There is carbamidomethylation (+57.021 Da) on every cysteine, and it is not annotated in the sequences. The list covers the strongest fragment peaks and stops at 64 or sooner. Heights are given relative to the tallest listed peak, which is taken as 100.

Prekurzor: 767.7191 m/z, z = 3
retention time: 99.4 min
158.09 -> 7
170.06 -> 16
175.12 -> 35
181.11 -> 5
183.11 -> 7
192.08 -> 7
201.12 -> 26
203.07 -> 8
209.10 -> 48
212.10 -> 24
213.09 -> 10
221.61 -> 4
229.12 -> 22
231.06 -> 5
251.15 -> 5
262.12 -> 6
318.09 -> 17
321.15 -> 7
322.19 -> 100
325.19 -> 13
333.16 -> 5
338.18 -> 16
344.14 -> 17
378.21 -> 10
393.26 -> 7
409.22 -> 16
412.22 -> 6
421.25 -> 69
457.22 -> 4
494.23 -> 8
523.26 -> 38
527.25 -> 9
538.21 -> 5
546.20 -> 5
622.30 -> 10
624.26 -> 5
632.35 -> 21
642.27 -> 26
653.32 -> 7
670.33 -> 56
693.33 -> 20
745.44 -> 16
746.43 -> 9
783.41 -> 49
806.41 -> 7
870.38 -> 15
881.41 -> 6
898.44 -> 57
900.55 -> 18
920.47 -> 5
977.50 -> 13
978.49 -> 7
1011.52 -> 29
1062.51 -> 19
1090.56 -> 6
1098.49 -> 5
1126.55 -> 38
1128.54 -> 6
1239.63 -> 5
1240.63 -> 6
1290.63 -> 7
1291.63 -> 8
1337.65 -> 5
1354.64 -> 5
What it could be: {"AHLVPNLSDDLDLDLFNAYR": 0.99}
Mods: none
Chemical formula: C103H157N27O33
Calculated mass: 2300.1437 Da
Mass error: -3.6 ppm
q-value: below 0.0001
Order not fixed by the main ion series: A1-H2, P5-N6, S8-D9
Fragment ions:
158.09 -> 7 (y1-NH3)
170.06 -> 16 (unassigned)
175.12 -> 35 (y1)
181.11 -> 5 (a2)
183.11 -> 7 (int LS-H2O)
192.08 -> 7 (unassigned)
201.12 -> 26 (int LS)
203.07 -> 8 (int SD)
209.10 -> 48 (b2)
212.10 -> 24 (int PN)
213.09 -> 10 (unassigned)
221.61 -> 4 (unassigned)
229.12 -> 22 (int DL)
231.06 -> 5 (int DD)
251.15 -> 5 (int HL)
262.12 -> 6 (int FN)
318.09 -> 17 (int SDD)
321.15 -> 7 (y2-NH3)
322.19 -> 100 (b3)
325.19 -> 13 (int PNL)
333.16 -> 5 (int FNA)
338.18 -> 16 (y2)
344.14 -> 17 (int DDL)
378.21 -> 10 (unassigned)
393.26 -> 7 (a4)
409.22 -> 16 (y3)
412.22 -> 6 (int PNLS)
421.25 -> 69 (b4)
457.22 -> 4 (unassigned)
494.23 -> 8 (unassigned)
523.26 -> 38 (y4)
527.25 -> 9 (int PNLSD)
538.21 -> 5 (unassigned)
546.20 -> 5 (unassigned)
622.30 -> 10 (unassigned)
624.26 -> 5 (unassigned)
632.35 -> 21 (b6)
642.27 -> 26 (int PNLSDD)
653.32 -> 7 (unassigned)
670.33 -> 56 (y5)
693.33 -> 20 (unassigned)
745.44 -> 16 (b7)
746.43 -> 9 (unassigned)
783.41 -> 49 (y6)
806.41 -> 7 (unassigned)
870.38 -> 15 (unassigned)
881.41 -> 6 (y7-NH3)
898.44 -> 57 (y7)
900.55 -> 18 (unassigned)
920.47 -> 5 (unassigned)
977.50 -> 13 (unassigned)
978.49 -> 7 (unassigned)
1011.52 -> 29 (y8)
1062.51 -> 19 (b10)
1090.56 -> 6 (unassigned)
1098.49 -> 5 (unassigned)
1126.55 -> 38 (y9)
1128.54 -> 6 (unassigned)
1239.63 -> 5 (y10)
1240.63 -> 6 (y10 13C)
1290.63 -> 7 (b12)
1291.63 -> 8 (b12 13C)
1337.65 -> 5 (y11-NH3)
1354.64 -> 5 (y11)

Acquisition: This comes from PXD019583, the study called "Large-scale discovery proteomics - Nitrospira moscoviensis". The sample was prepared from Nitrospira moscoviensis. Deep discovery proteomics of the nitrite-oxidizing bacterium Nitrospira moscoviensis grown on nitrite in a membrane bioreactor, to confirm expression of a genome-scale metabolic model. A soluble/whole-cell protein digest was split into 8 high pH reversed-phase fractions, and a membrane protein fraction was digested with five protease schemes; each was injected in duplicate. Digestion was done with trypsin. Spectrometer: Q Exactive.